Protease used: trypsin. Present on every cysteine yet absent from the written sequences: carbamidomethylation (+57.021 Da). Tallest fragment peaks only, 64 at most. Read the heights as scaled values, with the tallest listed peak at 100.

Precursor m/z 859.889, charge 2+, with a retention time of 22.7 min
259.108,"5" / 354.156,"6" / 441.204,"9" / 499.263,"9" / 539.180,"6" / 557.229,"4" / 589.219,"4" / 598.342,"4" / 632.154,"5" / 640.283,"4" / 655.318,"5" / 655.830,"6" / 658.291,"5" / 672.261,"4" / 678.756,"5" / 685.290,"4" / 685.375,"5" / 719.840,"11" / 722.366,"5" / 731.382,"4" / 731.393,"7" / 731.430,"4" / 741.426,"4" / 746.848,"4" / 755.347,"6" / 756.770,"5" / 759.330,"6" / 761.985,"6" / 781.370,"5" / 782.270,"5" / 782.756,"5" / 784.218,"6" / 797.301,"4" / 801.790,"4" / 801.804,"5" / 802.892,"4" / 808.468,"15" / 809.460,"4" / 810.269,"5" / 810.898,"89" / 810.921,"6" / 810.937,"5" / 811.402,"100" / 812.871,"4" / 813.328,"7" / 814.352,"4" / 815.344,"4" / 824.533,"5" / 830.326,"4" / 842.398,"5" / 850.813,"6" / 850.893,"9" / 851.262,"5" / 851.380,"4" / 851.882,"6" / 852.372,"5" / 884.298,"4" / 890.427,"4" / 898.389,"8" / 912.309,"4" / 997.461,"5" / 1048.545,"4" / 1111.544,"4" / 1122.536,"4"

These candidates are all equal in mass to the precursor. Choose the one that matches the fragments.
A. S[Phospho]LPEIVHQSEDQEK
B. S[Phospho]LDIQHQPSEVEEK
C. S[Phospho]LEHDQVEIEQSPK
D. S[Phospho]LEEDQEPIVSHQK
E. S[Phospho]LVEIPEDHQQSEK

D fits best.

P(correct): 0.99
Interpreted peaks: 441.204 b4-H3PO4 | 499.263 y4 | 539.180 b4 | 598.342 y5 | 655.318 y11^2 | 719.840 y12^2 | 782.270 b6 | 808.468 y7 | 810.898 precursor-H3PO4^2 | 811.402 precursor-H3PO4^2+i | 813.328 b7-H3PO4 | 850.893 precursor-H2O^2 | 851.380 precursor-NH3^2 | 851.882 precursor-NH3^2+i | 1048.545 y9-NH3 | 1122.536 b10-H3PO4